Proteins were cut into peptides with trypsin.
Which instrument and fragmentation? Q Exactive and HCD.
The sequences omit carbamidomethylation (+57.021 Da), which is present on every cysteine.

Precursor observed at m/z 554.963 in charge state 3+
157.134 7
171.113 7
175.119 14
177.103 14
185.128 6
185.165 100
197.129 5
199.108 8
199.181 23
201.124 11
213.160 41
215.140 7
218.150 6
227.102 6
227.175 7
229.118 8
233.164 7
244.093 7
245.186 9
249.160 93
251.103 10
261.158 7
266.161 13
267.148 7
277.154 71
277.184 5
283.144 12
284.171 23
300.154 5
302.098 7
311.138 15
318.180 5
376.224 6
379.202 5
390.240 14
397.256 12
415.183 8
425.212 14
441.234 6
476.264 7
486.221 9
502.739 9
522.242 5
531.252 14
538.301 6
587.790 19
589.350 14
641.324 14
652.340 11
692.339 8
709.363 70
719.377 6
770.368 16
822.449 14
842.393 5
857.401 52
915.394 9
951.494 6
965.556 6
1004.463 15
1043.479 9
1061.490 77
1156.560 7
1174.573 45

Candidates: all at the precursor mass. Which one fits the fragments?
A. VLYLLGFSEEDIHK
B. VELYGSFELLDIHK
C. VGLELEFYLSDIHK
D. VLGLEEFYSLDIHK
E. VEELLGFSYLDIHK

A, sequence VLYLLGFSEEDIHK.

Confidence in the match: 99%
Peaks accounted for:
171.113	int LG
185.165	a2
199.181	int LL-CO
201.124	int DI-CO
213.160	b2
227.175	int LL
229.118	int DI
249.160	int LY-CO
266.161	y2-H2O
267.148	y2-NH3
277.154	int LY
284.171	y2
318.180	int LGF
376.224	b3
390.240	int LYL
397.256	y3
502.739	y8(2+)
522.242	y9-H2O(2+)
531.252	y9(2+)
587.790	y10(2+)
641.324	y5
770.368	y6
857.401	y7
1004.463	y8
1043.479	y9-H2O
1061.490	y9
1156.560	y10-H2O
1174.573	y10